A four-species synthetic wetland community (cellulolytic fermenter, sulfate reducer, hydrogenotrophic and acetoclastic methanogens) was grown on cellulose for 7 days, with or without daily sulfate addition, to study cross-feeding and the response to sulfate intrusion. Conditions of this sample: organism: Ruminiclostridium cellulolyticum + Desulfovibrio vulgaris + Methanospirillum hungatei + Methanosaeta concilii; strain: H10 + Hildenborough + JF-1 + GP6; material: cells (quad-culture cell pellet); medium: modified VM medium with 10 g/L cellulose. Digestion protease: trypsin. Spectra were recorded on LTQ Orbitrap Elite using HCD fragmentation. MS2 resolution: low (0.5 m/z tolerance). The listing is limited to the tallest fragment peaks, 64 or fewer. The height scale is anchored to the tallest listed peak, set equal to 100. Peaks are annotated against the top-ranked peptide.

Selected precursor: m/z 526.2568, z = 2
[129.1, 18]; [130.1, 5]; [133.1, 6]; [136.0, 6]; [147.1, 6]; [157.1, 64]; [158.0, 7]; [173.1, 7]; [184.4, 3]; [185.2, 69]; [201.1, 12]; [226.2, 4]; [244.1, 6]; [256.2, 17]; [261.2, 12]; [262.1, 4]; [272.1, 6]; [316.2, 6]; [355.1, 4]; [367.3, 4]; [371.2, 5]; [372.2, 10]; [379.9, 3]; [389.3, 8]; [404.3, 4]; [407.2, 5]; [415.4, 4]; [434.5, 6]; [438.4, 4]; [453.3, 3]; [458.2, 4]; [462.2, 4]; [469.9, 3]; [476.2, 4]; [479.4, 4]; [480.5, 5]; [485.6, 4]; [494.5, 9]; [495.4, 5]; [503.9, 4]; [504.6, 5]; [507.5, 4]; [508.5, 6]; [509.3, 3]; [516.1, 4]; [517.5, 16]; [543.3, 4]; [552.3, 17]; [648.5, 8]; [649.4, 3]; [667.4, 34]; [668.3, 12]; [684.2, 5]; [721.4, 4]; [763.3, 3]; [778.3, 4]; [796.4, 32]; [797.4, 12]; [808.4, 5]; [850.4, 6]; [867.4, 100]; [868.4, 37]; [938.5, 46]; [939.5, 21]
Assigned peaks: y1 +K = 147.1 | y2 +N = 261.2 | y3 +Q = 389.3 | y4 +Y = 552.3 | y5 +D = 667.4 | y6 +E = 796.4 | y7 +A = 867.4 | y8 +A = 938.5 | b2 +LA = 185.2 | b3 +A = 256.2 | y1-H2O = 129.1 | y2-NH3 = 244.1 | y3-H2O = 371.2 | y3-NH3 = 372.2 | y6-H2O = 778.3 | y7-NH3 = 850.4 | a2 = 157.1 | a7 = 763.3 | precursor-H2O++ = 517.5 | Y immonium = 136.0 | y5 isotope = 668.3 | y6 isotope = 797.4 | y7 isotope = 868.4 | y8 isotope = 939.5
Likeliest peptide: LAAEDYQNK
Confidence: 0.99
Calculated monoisotopic mass: 1050.4982 Da; Protein's organism: Ruminiclostridium cellulolyticum; Neutral mass: 1050.499 Da; Residues the ladder does not order: none